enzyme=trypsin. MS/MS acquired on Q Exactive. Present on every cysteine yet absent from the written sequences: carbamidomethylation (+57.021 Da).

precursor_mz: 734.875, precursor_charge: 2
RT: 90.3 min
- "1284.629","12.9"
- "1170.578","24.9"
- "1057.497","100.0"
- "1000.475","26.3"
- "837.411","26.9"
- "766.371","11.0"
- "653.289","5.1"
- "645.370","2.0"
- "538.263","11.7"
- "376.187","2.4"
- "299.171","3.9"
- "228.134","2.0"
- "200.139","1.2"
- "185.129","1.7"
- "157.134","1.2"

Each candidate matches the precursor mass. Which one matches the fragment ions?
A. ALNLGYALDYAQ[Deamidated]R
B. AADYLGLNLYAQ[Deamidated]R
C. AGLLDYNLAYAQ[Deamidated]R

A. Ion types: b and y; matched: 10 for A, 1 for B and 1 for C.

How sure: high, 95%
Labelled peaks: y4 at 538.263, y5 at 653.289, y6 at 766.371, y7 at 837.411, y8 at 1000.475, y9 at 1057.497, y10 at 1170.578, y11 at 1284.629, b2 at 185.129, b3 at 299.171, a2 at 157.134, internal LN-CO at 200.139, internal LN at 228.134